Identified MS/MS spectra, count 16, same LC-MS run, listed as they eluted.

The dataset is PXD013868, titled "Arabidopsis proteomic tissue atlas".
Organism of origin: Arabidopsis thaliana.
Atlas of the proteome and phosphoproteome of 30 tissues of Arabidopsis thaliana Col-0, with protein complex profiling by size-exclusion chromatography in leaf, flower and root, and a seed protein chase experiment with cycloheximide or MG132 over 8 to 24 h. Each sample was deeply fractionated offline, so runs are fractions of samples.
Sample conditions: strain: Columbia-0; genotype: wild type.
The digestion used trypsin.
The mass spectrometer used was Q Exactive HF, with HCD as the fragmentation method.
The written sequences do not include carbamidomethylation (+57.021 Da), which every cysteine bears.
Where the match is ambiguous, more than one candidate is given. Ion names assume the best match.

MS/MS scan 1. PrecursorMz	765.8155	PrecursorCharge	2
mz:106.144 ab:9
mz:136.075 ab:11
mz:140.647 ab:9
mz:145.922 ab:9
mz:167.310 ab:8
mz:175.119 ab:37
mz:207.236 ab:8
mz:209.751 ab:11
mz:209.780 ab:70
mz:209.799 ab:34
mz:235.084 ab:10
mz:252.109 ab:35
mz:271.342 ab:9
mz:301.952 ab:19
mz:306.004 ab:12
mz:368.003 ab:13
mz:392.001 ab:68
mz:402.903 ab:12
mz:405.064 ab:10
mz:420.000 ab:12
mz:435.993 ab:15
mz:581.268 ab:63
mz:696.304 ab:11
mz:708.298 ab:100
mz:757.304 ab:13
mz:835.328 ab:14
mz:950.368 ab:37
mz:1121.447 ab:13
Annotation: 175.119 y(1) +R | 581.268 y(5) | 696.304 y(6) +D | 708.298 y(14)^2 | 835.328 b(9) | 950.368 b(10) +D | 1121.447 y(11)-17 | 757.304 prec-17^2 | 136.075 imm(Y)
ID: DGGYGGGRDDGYGER (0.90)
Molecular formula: C61H87N21O26 | Precursor error: +2.2 ppm | Share of listed intensity explained: 45% | Cleavages seen: 4 of 14 | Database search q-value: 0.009 | Residues the ladder does not order: G2-D9, G11-E14

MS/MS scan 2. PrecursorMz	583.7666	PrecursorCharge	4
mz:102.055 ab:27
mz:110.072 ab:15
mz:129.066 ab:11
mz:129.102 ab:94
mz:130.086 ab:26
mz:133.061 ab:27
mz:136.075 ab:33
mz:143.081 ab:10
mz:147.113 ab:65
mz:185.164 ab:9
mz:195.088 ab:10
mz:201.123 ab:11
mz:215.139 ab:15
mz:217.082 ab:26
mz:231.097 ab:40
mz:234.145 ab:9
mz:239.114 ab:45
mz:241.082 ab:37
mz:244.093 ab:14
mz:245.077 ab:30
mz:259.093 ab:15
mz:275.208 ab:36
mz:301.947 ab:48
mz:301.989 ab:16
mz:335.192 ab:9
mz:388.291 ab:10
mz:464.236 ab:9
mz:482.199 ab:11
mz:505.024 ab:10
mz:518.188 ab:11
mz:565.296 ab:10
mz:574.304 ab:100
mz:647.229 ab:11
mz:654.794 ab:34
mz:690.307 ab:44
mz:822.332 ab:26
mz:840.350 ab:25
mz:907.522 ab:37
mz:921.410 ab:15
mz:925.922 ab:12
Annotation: 147.113 y(1) +K | 234.145 y(2) +S | 335.192 y(3) +T | 464.236 y(4) +E | 654.794 y(11)^2 | 690.307 y(12)^2 +A | 925.922 y(17)^2 | 244.093 b(2) +DQ | 482.199 b(4) +TH | 840.350 b(8) | 129.102 y(1)-18 | 130.086 y(1)-17 | 822.332 b(8)-18 | 102.055 imm(E) | 110.072 imm(H)
ID: DQTHPSSSIAAEEEKEEETSK (0.90)
Molecular formula: C94H150N26O43 | Precursor error: +1.0 ppm | Share of listed intensity explained: 40% | Cleavages seen: 9 of 20 | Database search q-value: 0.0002 | Residues the ladder does not order: D1-Q2, T3-H4, P5-S8, A11-E17

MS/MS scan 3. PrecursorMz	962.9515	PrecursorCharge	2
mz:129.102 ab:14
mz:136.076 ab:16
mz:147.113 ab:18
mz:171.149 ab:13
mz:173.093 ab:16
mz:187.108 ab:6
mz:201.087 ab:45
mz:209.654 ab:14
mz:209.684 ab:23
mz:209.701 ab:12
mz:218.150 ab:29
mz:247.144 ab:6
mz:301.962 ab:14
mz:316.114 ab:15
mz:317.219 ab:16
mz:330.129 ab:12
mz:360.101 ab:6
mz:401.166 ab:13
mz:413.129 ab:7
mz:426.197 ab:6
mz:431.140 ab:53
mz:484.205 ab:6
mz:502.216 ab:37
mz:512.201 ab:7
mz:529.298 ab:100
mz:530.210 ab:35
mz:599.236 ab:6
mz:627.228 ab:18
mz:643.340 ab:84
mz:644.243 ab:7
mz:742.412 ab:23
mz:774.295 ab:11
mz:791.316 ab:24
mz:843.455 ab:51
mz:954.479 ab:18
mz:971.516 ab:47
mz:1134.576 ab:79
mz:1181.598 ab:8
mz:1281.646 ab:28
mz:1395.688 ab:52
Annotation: 147.113 y(1) +K | 218.150 y(2) +A | 317.219 y(3) +V | 529.298 y(5) +PD | 643.340 y(6) +N | 742.412 y(7) +V | 843.455 y(8) +T | 971.516 y(9) +Q | 1134.576 y(10) +Y | 1281.646 y(11) +F | 1395.688 y(12) +N | 201.087 b(2) +AE | 316.114 b(3) +D | 431.140 b(4) +D | 530.210 b(5) +V | 791.316 b(7) +NF | 129.102 y(1)-18 | 954.479 y(9)-17 | 413.129 b(4)-18 | 512.201 b(5)-18 | 627.228 b(6)-17 | 774.295 b(7)-17 | 173.093 a(2) | 502.216 a(5) | 330.129 DDV internal | 360.101 EDD internal | 426.197 VNPD internal | 136.076 imm(Y)
ID: AEDDVNFYQTVNPDVAK (0.99)
Molecular formula: C84H125N21O31 | Precursor error: +1.8 ppm | Share of listed intensity explained: 87% | Cleavages seen: 14 of 16 | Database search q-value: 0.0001 | Residues the ladder does not order: A1-E2, P13-D14

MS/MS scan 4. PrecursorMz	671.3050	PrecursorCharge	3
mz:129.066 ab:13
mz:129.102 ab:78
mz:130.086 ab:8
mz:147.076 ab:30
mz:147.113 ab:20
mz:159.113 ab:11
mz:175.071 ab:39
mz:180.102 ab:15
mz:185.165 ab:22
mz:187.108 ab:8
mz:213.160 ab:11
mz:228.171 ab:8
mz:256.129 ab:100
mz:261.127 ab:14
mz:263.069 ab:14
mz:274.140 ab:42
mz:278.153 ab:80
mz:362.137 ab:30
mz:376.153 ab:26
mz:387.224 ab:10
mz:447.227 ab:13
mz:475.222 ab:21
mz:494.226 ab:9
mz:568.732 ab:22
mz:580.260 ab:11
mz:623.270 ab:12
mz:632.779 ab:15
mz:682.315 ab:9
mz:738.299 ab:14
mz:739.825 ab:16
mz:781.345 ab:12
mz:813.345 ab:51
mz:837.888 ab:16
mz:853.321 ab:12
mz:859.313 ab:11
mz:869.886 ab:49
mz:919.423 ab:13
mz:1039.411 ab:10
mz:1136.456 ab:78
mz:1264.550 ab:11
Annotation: 147.113 y(1) +K | 278.153 y(2) +M | 494.226 y(4) +TD | 623.270 y(5) +E | 738.299 y(6) +D | 853.321 y(7) +D | 1039.411 y(8) +W | 1136.456 y(9) +P | 568.732 y(9)^2 | 1264.550 y(10) +K | 632.779 y(10)^2 | 682.315 y(11)^2 +V | 739.825 y(12)^2 +D | 813.345 y(13)^2 +M[+15.9949] | 869.886 y(14)^2 +L | 580.260 y(14)^3 | 919.423 y(15)^2 +V | 175.071 b(2) +SS | 274.140 b(3) +V | 387.224 b(4) +L | 129.102 y(1)-18 | 130.086 y(1)-17 | 261.127 y(2)-17 | 376.153 y(3)-17 | 781.345 y(13)-64^2 | 837.888 y(14)-64^2 | 256.129 b(3)-18 | 147.076 a(2) | 159.113 SV-28 internal | 185.165 VL-28 internal | 187.108 SV internal | 213.160 VL internal | 228.171 VK internal | 263.069 M[+15.9949]D internal | 362.137 M[+15.9949]DV internal | 447.227 SVLM[+15.9949] internal | 475.222 VLM[+15.9949]D internal
ID: SSVLM[+15.9949]DVKPWDDETDMK (0.99)
Molecular formula: C85H134N20O32S2 | Precursor error: +0.9 ppm | Share of listed intensity explained: 96% | Cleavages seen: 14 of 16 | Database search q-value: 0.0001 | Residues the ladder does not order: T14-D15

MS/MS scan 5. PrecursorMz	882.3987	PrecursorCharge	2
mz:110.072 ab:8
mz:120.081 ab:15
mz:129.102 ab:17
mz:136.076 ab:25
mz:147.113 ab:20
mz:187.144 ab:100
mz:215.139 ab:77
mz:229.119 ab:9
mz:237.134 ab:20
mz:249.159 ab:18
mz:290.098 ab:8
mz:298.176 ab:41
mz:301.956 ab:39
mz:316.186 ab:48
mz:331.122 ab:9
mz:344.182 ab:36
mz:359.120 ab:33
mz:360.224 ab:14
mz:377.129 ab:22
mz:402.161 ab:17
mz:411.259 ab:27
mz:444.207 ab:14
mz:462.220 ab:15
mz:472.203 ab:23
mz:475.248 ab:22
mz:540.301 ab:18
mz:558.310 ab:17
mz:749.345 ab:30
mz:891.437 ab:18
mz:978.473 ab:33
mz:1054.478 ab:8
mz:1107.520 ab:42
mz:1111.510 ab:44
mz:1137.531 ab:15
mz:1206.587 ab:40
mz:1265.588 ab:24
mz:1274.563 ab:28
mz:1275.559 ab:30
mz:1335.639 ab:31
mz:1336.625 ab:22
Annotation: 147.113 y(1) +K | 749.345 y(6) | 1054.478 y(9) +GTF | 1111.510 y(10) +G | 1274.563 y(11) +Y | 290.098 b(3) +SSD | 377.129 b(4) +S | 129.102 y(1)-18 | 359.120 b(4)-18 | 472.203 b(5)-18 | 120.081 imm(F) | 136.076 imm(Y) | 1275.559 y(11) M+1
ID: SSDSIYGGTFPDENFK (0.90)
Molecular formula: C78H110N18O29 | Precursor error: +8.1 ppm | Share of listed intensity explained: 28% | Cleavages seen: 7 of 15 | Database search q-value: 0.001 | Residues the ladder does not order: S1-D3, G8-F10, P11-F15

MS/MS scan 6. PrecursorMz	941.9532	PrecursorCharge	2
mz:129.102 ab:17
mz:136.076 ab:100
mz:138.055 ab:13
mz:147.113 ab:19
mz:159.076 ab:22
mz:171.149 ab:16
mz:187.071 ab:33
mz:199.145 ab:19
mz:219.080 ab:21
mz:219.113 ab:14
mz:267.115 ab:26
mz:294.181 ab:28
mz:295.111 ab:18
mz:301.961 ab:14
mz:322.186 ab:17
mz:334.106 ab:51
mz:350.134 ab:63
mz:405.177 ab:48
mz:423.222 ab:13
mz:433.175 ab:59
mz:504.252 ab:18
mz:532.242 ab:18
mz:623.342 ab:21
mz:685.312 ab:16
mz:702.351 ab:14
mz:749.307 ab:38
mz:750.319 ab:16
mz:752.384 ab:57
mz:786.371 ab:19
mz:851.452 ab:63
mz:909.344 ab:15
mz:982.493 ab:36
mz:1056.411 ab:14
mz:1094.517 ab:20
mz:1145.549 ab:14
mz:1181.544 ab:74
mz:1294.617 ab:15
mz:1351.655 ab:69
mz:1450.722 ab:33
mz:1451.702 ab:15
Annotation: 322.186 y(2) +FR | 504.252 y(8)^2 | 1094.517 y(9) +S | 1181.544 y(10) +S | 1294.617 y(11) +I | 1351.655 y(12) +G | 1450.722 y(13) +V | 219.080 b(2) +AM[+15.9949] | 334.106 b(3) +D | 433.175 b(4) +V | 532.242 b(5) +V | 702.351 b(7) +GI | 405.177 a(4)
ID: AM[+15.9949]DVVGISSEEQDAIFR (0.90)
Molecular formula: C79H127N21O30S | Precursor error: +7.4 ppm | Share of listed intensity explained: 38% | Cleavages seen: 9 of 16 | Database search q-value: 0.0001 | Residues the ladder does not order: A1-M2, E10-I15, F16-R17

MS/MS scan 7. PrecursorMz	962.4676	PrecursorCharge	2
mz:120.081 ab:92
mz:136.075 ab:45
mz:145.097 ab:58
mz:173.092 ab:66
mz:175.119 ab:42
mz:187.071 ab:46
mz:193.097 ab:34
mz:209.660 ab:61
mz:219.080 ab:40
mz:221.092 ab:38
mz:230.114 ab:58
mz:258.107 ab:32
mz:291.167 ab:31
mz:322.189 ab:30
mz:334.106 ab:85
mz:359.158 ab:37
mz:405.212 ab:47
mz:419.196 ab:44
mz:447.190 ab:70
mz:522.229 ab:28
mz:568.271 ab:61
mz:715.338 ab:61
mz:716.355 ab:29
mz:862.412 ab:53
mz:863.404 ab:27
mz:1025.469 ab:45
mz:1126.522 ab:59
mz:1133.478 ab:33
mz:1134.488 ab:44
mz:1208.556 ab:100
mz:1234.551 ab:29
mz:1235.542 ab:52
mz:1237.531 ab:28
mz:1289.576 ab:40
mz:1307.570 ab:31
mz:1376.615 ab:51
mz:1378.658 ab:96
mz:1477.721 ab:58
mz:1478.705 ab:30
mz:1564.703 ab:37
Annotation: 175.119 y(1) +R | 322.189 y(2) +F | 1208.556 y(10) | 1378.658 y(12) +GI | 1477.721 y(13) +V | 219.080 b(2) +AM[+15.9949] | 334.106 b(3) +D | 447.190 b(4) +I | 716.355 b(7) +VGI | 419.196 a(4) | 120.081 imm(F)
ID: AM[+15.9949]DIVGISQDEQEGIFR (0.90)
Molecular formula: C81H130N22O30S | Precursor error: +8.4 ppm | Share of listed intensity explained: 35% | Cleavages seen: 7 of 16 | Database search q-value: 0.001 | Residues the ladder does not order: A1-M2, G6-I7, S8-I15

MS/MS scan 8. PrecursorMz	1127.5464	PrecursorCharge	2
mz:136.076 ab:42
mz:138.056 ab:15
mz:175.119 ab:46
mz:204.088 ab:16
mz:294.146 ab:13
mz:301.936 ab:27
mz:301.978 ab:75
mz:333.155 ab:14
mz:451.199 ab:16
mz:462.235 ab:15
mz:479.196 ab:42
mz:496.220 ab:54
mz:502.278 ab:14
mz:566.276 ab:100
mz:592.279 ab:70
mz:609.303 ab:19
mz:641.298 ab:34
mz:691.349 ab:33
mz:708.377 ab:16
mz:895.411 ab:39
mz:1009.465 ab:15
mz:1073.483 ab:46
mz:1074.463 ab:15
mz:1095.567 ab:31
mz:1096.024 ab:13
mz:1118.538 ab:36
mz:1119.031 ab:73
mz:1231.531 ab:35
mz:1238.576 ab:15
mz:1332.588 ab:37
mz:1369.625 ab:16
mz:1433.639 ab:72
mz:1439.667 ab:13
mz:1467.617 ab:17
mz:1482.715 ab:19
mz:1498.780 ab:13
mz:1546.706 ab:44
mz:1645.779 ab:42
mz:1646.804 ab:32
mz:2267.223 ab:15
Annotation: 175.119 y(1) +R | 641.298 y(5) | 1073.483 y(9) | 1231.531 y(11) +SA | 1332.588 y(12) +T | 1433.639 y(13) +T | 1546.706 y(14) +L | 1645.779 y(15) +V | 333.155 b(3) +QFG | 496.220 b(4) +Y | 609.303 b(5) +I | 708.377 b(6) +V | 1498.780 b(14) | 1009.465 y(9)-64 | 1482.715 y(14)-64 | 479.196 b(4)-17 | 592.279 b(5)-17 | 691.349 b(6)-17 | 1118.538 prec-18^2 | 1119.031 prec-17^2 | 136.076 imm(Y)
ID: QFGYIVLTTSAGIM[+15.9949]DHEEAR (0.99)
Molecular formula: C98H152N26O33S | Precursor error: +2.1 ppm | Share of listed intensity explained: 62% | Cleavages seen: 11 of 19 | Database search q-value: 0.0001 | Residues the ladder does not order: Q1-G3, S10-A11, G12-M14, H16-A19

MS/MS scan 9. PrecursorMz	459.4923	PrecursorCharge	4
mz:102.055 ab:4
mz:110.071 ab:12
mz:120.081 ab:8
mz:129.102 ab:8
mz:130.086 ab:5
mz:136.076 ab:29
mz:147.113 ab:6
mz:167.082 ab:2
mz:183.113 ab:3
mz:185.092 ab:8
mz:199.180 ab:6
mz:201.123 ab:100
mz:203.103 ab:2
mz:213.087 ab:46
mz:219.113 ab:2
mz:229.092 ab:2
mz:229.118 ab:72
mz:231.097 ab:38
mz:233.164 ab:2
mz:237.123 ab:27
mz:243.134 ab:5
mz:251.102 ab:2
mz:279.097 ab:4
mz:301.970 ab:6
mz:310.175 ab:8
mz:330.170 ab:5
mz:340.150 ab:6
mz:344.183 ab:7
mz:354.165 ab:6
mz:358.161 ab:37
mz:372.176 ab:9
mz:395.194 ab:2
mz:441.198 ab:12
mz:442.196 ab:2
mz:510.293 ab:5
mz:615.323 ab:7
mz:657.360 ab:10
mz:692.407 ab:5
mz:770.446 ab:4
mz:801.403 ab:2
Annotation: 147.113 y(1) +K | 310.175 y(2) +Y | 510.293 y(4) +SL | 657.360 y(5) +F | 770.446 y(6) +L | 615.323 y(10)^2 | 129.102 y(1)-18 | 130.086 y(1)-17 | 237.123 a(2) | 110.071 imm(H) | 120.081 imm(F) | 136.076 imm(Y)
ID: TYDLIHANHLFSLYK (0.90)
Molecular formula: C87H127N21O23 | Precursor error: -0.7 ppm | Share of listed intensity explained: 25% | Cleavages seen: 6 of 14 | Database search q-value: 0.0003 | Residues the ladder does not order: T1-I5, H6-H9, S12-L13

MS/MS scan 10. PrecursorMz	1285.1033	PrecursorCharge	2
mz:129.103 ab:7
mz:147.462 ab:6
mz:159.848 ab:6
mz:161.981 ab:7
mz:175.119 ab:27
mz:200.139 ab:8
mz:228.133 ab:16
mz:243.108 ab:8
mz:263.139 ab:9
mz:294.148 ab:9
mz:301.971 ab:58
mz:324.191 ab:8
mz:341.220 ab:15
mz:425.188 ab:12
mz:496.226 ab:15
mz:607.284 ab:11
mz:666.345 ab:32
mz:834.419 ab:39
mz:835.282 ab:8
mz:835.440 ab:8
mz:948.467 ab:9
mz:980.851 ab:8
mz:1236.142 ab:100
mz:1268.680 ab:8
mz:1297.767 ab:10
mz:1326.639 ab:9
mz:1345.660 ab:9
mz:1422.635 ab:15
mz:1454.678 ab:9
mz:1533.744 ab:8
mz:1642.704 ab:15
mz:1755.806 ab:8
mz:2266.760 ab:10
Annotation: 294.148 y(2) +M[+15.9949]K | 425.188 y(3) +M | 496.226 y(4) +A | 834.419 y(7) +PLQ | 1422.635 y(12) | 1642.704 y(14) +GY | 1755.806 y(15) +L | 228.133 b(2) +QV | 341.220 b(3) +L | 129.103 y(1)-18 | 324.191 b(3)-17 | 666.345 b(6)-17 | 1345.660 b(12)-18 | 200.139 a(2)
ID: QVLVNEMLGYTDENEPLQAMM[+15.9949]K (0.85); alternatively QVLVNEMLGYTDENEPLQAM[+15.9949]MK (0.05)
The site of the modification is ambiguous.
Molecular formula: C109H177N27O38S3 | Precursor error: +0.4 ppm | Share of listed intensity explained: 39% | Cleavages seen: 9 of 21 | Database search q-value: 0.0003 | Residues the ladder does not order: Q1-V2, V4-M7, G9-Y10, T11-E15, P16-Q18, M21-K22

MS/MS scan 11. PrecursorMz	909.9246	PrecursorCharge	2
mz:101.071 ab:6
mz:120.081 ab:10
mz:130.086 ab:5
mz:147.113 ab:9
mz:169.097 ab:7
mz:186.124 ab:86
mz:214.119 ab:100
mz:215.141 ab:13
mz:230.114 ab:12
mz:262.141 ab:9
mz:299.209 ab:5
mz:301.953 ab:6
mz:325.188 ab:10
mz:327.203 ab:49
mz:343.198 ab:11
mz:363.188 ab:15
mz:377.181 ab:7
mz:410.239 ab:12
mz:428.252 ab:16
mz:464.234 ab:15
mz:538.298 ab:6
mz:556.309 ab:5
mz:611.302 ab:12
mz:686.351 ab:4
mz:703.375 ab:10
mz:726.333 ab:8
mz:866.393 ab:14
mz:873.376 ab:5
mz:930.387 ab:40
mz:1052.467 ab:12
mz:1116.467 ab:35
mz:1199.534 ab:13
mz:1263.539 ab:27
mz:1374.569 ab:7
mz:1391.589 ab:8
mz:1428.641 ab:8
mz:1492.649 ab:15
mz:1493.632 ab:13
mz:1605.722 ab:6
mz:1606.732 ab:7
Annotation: 147.113 y(1) +K | 262.141 y(2) +D | 363.188 y(3) +T | 464.234 y(4) +T | 611.302 y(5) +F | 726.333 y(6) +D | 873.376 y(7) +M[+15.9949] | 930.387 y(8) +G | 1116.467 y(9) +W | 1263.539 y(10) +F | 1391.589 y(11) +Q | 1492.649 y(12) +T | 1605.722 y(13) +L | 214.119 b(2) +NV | 327.203 b(3) +L | 428.252 b(4) +T | 556.309 b(5) +Q | 703.375 b(6) +F | 130.086 y(1)-17 | 866.393 y(8)-64 | 1052.467 y(9)-64 | 1199.534 y(10)-64 | 1374.569 y(11)-17 | 1428.641 y(12)-64 | 410.239 b(4)-18 | 538.298 b(5)-18 | 686.351 b(6)-17 | 186.124 a(2) | 299.209 a(3) | 215.141 LT internal | 230.114 TQ internal | 325.188 LTQ-18 internal | 343.198 LTQ internal | 377.181 TQF internal | 101.071 imm(Q) | 120.081 imm(F) | 1606.732 y(13) M+1
ID: NVLTQFWGM[+15.9949]DFTTDK (0.99)
Molecular formula: C82H119N19O26S | Precursor error: +2.9 ppm | Share of listed intensity explained: 96% | Cleavages seen: 13 of 14 | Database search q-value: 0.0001 | Residues the ladder does not order: N1-V2

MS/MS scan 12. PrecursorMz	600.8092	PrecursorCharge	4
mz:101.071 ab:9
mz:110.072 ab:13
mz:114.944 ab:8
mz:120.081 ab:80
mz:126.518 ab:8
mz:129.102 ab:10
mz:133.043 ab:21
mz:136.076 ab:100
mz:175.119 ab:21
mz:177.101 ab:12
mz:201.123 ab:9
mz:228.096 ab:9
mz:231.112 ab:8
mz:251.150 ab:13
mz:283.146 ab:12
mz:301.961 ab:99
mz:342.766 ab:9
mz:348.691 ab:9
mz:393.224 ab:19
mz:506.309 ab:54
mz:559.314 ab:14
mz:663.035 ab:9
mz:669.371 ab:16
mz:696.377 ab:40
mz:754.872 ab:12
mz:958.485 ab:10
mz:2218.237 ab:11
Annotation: 175.119 y(1) +R | 559.314 y(5) | 696.377 y(6) +H | 348.691 y(6)^2 | 251.150 b(2) +HL | 393.224 b(4) +AA | 506.309 b(5) +L | 669.371 b(6) +Y | 110.072 imm(H) | 120.081 imm(F) | 133.043 imm(C(cam)) | 136.076 imm(Y)
ID: HLAALYCGATSGFELIHGLVDR (0.90)
Molecular formula: C107H166N30O31S | Precursor error: +0.9 ppm | Share of listed intensity explained: 63% | Cleavages seen: 7 of 21 | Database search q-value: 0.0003 | Residues the ladder does not order: H1-L2, C7-I16, G18-D21

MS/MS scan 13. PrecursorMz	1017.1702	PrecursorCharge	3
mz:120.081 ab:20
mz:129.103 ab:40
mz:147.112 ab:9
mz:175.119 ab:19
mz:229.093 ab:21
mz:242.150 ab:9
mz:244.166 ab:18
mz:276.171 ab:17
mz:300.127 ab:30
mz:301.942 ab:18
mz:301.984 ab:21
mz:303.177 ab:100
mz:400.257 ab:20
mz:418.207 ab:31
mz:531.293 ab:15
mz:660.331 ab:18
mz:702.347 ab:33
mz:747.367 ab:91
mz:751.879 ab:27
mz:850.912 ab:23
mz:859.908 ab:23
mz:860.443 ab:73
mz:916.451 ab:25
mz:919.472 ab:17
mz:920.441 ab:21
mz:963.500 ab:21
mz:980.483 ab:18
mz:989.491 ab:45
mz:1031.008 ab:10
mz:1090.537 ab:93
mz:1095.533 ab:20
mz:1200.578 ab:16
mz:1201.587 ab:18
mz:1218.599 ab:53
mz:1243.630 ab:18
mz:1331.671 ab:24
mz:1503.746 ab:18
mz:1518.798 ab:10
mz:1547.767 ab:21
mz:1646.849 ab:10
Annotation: 175.119 y(1) +R | 303.177 y(2) +Q | 418.207 y(3) +D | 531.293 y(4) +L | 660.331 y(5) +E | 747.367 y(6) +S | 860.443 y(7) +I | 989.491 y(8) +E | 1090.537 y(9) +T | 1218.599 y(10) +Q | 1331.671 y(11) +L | 1547.767 y(13) +SE | 1646.849 y(14) +V | 276.171 b(2) +FK | 702.347 b(13)^2 | 751.879 b(14)^2 +V | 859.908 b(16)^2 +SE | 916.451 b(17)^2 +L | 980.483 b(18)^2 +Q | 1031.008 b(19)^2 +T | 1095.533 b(20)^2 +E | 1200.578 y(10)-18 | 1201.587 y(10)-17 | 850.912 b(16)-18^2 | 242.150 LQ internal | 120.081 imm(F)
ID: FKESTDLSHSTGLVSELQTEISELDQR (0.98)
Molecular formula: C129H209N35O50 | Precursor error: +0.0 ppm | Share of listed intensity explained: 75% | Cleavages seen: 14 of 26 | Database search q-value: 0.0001 | Residues the ladder does not order: F1-K2, E3-L13, S15-E16

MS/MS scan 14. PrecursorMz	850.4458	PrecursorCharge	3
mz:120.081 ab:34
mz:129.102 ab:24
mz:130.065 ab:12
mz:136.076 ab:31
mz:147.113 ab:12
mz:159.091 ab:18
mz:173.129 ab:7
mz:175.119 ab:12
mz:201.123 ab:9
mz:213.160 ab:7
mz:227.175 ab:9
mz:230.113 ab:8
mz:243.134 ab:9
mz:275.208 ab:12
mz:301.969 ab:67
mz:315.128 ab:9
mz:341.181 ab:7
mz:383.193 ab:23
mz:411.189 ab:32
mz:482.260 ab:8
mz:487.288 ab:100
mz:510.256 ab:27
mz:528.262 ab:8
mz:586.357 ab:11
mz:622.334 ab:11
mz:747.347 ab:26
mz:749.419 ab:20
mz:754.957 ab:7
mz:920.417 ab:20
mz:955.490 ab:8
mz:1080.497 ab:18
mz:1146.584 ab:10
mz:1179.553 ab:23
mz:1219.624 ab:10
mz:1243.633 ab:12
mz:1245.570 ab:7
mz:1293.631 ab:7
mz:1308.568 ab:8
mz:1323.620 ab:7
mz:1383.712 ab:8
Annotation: 147.113 y(1) +K | 275.208 y(2) +K | 487.288 y(4) +PD | 586.357 y(5) +V | 749.419 y(6) +Y | 1219.624 y(10) | 955.490 y(16)^2 | 315.128 b(3) +QEG | 129.102 y(1)-18 | 411.189 b(4)-17 | 510.256 b(5)-17 | 230.113 a(2) | 213.160 LV internal | 227.175 LL internal | 341.181 PDK internal | 136.076 imm(Y)
ID: QEGLVLLADEVYQENVYVPDKK (0.90)
Molecular formula: C115H181N27O38 | Precursor error: +3.7 ppm | Share of listed intensity explained: 47% | Cleavages seen: 8 of 21 | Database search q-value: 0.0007 | Residues the ladder does not order: Q1-G3, L4-L6, L7-Y12, Q13-V16, P19-D20

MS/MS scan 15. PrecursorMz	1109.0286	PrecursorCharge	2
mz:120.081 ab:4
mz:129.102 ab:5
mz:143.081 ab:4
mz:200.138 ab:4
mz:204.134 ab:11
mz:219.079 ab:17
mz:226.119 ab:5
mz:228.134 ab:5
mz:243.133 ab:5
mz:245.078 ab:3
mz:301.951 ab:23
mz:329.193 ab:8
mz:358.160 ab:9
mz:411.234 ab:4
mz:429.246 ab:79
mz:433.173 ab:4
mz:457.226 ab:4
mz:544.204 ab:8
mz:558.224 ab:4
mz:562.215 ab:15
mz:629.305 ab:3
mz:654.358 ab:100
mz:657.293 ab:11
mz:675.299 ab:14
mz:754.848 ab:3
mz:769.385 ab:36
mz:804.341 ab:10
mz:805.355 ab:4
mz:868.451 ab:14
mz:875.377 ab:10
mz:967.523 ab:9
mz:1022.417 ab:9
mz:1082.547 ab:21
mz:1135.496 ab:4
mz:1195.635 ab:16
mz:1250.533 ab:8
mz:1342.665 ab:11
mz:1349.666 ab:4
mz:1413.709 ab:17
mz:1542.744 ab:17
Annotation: 204.134 y(2) +GK | 429.246 y(4) +PQ | 654.358 y(6) +PQ | 769.385 y(7) +D | 868.451 y(8) +V | 967.523 y(9) +V | 1082.547 y(10) +D | 1195.635 y(11) +L | 1342.665 y(12) +M[+15.9949] | 1413.709 y(13) +A | 1542.744 y(14) +E | 219.079 b(2) +SM | 433.173 b(4) +VD | 562.215 b(5) +E | 675.299 b(6) +L | 804.341 b(7) +E | 875.377 b(8) +A | 1022.417 b(9) +M[+15.9949] | 1135.496 b(10) +L | 1250.533 b(11) +D | 129.102 y(1)-18 | 411.234 y(4)-18 | 544.204 b(5)-18 | 657.293 b(6)-18 | 226.119 PQ internal | 243.133 EL internal | 245.078 DE internal | 358.160 DEL internal | 457.226 VDEL internal
ID: SMVDELEAM[+15.9949]LDVVDPQPQGK (0.99)
Molecular formula: C93H153N23O35S2 | Precursor error: +3.9 ppm | Share of listed intensity explained: 88% | Cleavages seen: 14 of 19 | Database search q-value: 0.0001 | Residues the ladder does not order: S1-M2, V3-D4, P15-Q16, P17-Q18, G19-K20

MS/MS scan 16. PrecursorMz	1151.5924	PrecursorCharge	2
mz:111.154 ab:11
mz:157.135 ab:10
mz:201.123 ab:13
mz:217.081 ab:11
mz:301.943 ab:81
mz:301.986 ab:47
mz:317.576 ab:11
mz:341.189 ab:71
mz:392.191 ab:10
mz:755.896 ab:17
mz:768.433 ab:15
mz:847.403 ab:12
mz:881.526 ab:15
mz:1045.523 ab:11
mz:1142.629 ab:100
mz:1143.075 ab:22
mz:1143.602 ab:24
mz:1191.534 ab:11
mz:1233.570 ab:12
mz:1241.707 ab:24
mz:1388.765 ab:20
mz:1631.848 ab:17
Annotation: 341.189 y(3) +HGK | 768.433 y(7) | 881.526 y(8) +L | 1142.629 y(11) +GGF | 1241.707 y(12) +V | 1388.765 y(13) +F | 1631.848 y(16) +GDA | 1045.523 y(21)^2 | 1143.075 prec-17^2 | 201.123 LS internal | 217.081 DT internal
ID: LVDTNGAGDAFVGGFLSQLVHGK (0.90)
Molecular formula: C103H160N28O32 | Precursor error: -2.2 ppm | Share of listed intensity explained: 57% | Cleavages seen: 8 of 22 | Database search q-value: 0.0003 | Residues the ladder does not order: L1-V2, D3-A7, G8-A10, G13-F15, S17-V20, H21-K23